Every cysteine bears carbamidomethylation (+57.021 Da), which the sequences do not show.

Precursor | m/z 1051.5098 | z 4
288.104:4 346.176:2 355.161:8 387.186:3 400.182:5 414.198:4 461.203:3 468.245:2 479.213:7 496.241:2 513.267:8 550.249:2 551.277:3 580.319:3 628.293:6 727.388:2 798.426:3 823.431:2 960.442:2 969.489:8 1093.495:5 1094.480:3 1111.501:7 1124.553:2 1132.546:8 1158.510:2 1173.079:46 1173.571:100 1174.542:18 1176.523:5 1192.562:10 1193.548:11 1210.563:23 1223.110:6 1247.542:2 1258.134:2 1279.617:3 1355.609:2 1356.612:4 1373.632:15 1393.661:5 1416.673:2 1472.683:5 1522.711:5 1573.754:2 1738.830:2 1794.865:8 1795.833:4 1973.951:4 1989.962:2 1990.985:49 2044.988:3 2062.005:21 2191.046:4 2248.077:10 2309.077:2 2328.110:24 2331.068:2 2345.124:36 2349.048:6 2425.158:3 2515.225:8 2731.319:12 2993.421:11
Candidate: IDANVDGPNNTVYVTDAVPGEAPVGSKENFYGNAFYNKR [very high, 99%]
Modifications: none | Molecular formula: C186H276N50O62 | Monoisotopic mass: 4201.9981 Da | Mass error: +2.8 ppm | Share of listed intensity explained: 87% | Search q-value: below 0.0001 | Organism: Sordaria macrospora | Precursor neutral mass: 4202.010 Da | Order not shown by the fragments: I1-N4, P8-T11, A17-V18, P23-V24, G25-K27, G32-N33, Y36-R39
Peaks accounted for:
288.104 4 ?
346.176 2 ?
355.161 8 PGEA internal
387.186 3 VTDA internal
400.182 5 DANV internal
414.198 4 b4
461.203 3 ?
468.245 2 ?
479.213 7 YVTD internal
496.241 2 b5-NH3
513.267 8 b5
550.249 2 ?
551.277 3 ?
580.319 3 y4
628.293 6 b6
727.388 2 y5
798.426 3 y6
823.431 2 ?
960.442 2 ?
969.489 8 y8
1093.495 5 b11-H2O
1094.480 3 b11-NH3
1111.501 7 b11
1124.553 2 y20 2+
1132.546 8 y9
1158.510 2 ?
1173.079 46 y21 2+
1173.571 100 y32 3+
1174.542 18 ?
1176.523 5 ?
1192.562 10 y33 3+
1193.548 11 b12-NH3
1210.563 23 b12
1223.110 6 ?
1247.542 2 ?
1258.134 2 y23 2+
1279.617 3 y10
1355.609 2 b13-H2O
1356.612 4 b13-NH3
1373.632 15 b13
1393.661 5 y11
1416.673 2 ?
1472.683 5 b14
1522.711 5 y12
1573.754 2 b15
1738.830 2 b34 2+
1794.865 8 y15
1795.833 4 ?
1973.951 4 y17-NH3
1989.962 2 ?
1990.985 49 y17
2044.988 3 y18-NH3
2062.005 21 y18
2191.046 4 y19
2248.077 10 y20
2309.077 2 ?
2328.110 24 y21-NH3
2331.068 2 ?
2345.124 36 y21
2349.048 6 ?
2425.158 3 ?
2515.225 8 y23
2731.319 12 y25
2993.421 11 y27

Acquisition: Material from Sordaria macrospora was analysed. Recorded for this sample: strain: R19027 (wild type); genotype: wild type; genome: PRJNA391581; material: mycelium; time: 7 days; medium: BMM liquid medium; method: trypsin digestion, pH 8. Cleaved with trypsin.